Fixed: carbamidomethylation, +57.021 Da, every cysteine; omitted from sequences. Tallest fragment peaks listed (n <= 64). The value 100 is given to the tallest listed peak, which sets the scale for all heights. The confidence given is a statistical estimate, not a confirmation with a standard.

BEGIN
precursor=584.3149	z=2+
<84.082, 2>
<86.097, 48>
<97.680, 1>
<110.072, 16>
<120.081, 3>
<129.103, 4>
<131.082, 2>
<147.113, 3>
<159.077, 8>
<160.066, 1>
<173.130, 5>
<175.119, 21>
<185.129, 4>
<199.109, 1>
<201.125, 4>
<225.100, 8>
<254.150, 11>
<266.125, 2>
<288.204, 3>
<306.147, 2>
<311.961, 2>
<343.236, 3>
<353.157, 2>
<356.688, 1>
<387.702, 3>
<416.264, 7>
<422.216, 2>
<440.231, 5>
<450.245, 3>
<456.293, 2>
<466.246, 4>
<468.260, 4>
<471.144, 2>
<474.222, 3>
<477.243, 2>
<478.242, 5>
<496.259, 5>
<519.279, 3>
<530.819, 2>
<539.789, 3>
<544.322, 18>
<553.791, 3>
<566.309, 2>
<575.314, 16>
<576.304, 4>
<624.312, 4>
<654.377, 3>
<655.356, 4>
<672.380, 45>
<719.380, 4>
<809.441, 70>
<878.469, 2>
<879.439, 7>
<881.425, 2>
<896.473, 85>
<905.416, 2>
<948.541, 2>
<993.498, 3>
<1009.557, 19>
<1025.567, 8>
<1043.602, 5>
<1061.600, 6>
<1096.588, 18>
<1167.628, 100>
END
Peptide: ASLSHQQQLR
ID confidence: confident
Alternatives: -
Modified residues: none; Formula: C48H82N18O16; Monoisotopic mass: 1166.6156 Da; Matched intensity: 84%; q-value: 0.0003; Precursor neutral mass: 1166.615 Da; Order taken from the database: none
Peak annotations:
175.119 y1
288.204 y2
416.264 y3
544.322 y4
672.380 y5
809.441 y6
896.473 y7
1009.557 y8
1096.588 y9
159.077 b2
624.312 b6
655.356 y5-NH3
878.469 y7-H2O
879.439 y7-NH3
440.231 y7-NH3^2+
539.789 y9-H2O^2+
254.150 b3-H2O
478.242 b5-H2O
131.082 a2
575.314 precursor-H2O^2+
1167.628 precursor
173.130 SL-CO internal
201.125 SL internal
225.100 SH internal
266.125 HQ internal
353.157 SHQ internal
466.246 LSHQ internal
86.097 Imm-L/I
110.072 Imm-H

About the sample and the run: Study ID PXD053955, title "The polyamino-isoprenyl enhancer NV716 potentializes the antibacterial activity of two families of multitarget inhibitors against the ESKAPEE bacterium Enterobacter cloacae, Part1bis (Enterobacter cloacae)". The biological material was derived from Enterobacter cloacae. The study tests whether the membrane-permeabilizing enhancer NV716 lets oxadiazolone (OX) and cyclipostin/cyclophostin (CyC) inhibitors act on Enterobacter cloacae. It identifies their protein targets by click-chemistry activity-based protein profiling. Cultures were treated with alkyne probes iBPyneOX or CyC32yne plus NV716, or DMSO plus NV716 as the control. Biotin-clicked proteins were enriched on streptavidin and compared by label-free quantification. The sample: strain: ATCC 23355; material: cell lysate; extract: streptavidin enrichment of click-labelled proteins. The proteins underwent trypsin digestion. Note that the instrument was Q Exactive Plus. These are deconvoluted peaks, so an ion of higher charge, the precursor included, can appear at its 1+ m/z.